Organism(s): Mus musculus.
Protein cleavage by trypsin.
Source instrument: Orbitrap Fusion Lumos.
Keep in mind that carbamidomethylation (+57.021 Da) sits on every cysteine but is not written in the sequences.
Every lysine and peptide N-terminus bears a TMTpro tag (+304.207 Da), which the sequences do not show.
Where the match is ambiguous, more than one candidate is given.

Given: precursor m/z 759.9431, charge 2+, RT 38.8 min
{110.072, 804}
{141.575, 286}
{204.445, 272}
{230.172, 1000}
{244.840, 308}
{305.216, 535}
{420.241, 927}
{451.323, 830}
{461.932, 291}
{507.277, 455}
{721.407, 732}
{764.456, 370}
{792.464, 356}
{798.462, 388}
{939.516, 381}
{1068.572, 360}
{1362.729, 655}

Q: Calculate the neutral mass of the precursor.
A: Neutral mass: 1517.872 Da; formula: (m/z − 1.00728) × 2.

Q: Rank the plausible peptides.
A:
1) DSLTAFEK	0.98

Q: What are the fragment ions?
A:
- 305.216: whole tag
- 420.241: b1+
- 451.323: y1+
- 507.277: b2+
- 721.407: b4+
- 798.462: y4+
- 939.516: b6+
- 1068.572: b7+

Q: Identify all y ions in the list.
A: y1 and y4.

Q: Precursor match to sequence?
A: The calculated m/z is 759.9366, so the error is +8.5 ppm.

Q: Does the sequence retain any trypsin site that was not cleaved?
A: The peptide contains none.

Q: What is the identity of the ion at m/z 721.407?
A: The peak at m/z 721.407 is b4+: the first 4 residues (DSLT), charge 1+.